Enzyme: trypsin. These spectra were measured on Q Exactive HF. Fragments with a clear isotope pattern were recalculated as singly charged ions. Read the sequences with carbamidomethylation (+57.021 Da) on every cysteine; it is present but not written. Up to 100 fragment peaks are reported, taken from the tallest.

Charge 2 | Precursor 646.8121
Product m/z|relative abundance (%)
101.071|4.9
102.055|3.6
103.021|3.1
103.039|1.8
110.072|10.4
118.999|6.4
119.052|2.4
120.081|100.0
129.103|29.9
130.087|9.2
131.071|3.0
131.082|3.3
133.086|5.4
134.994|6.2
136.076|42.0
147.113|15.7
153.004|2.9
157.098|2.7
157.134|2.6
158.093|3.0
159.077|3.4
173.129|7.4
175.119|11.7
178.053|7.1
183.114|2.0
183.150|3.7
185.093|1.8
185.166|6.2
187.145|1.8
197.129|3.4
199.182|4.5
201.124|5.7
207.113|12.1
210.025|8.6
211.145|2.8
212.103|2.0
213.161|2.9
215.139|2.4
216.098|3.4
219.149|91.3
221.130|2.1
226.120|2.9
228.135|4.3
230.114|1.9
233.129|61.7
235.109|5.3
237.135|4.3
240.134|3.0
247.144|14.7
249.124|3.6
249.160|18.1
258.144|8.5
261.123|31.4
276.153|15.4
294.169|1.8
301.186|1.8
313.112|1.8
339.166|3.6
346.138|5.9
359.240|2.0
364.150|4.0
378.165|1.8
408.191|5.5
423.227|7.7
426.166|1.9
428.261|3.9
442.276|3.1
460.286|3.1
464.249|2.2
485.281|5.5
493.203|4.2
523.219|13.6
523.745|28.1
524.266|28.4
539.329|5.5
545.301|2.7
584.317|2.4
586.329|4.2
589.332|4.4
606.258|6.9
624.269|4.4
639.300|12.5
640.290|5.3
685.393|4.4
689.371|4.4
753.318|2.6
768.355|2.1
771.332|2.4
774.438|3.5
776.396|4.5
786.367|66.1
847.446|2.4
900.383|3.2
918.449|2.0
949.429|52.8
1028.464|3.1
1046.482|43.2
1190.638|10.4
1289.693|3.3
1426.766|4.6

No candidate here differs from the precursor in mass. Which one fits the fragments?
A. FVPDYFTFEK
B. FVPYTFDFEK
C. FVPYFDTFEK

The answer is C. Per candidate, the matched b and y ions number 8 for A, 8 for B and 10 for C.

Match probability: 0.99
Explained peaks: 147.113: y1 | 276.153: y2 | 423.227: y3 | 524.266: y4 | 639.300: y5 | 786.367: y6 | 949.429: y7 | 1046.482: y8 | 523.745: y8^2 | 247.144: b2 | 129.103: y1-H2O | 130.087: y1-NH3 | 258.144: y2-H2O | 768.355: y6-H2O | 1028.464: y8-H2O | 219.149: a2 | 197.129: internal VP | 221.130: internal TF-CO | 233.129: internal PY-CO | 249.124: internal TF | 261.123: internal PY | 346.138: internal FDT-H2O | 364.150: internal FDT | 378.165: internal TFE | 408.191: internal PYF | 426.166: internal YFD | 523.219: internal PYFD | 624.269: internal PYFDT | 771.332: internal PYFDTF | 102.055: imm. E | 120.081: imm. F | 136.076: imm. Y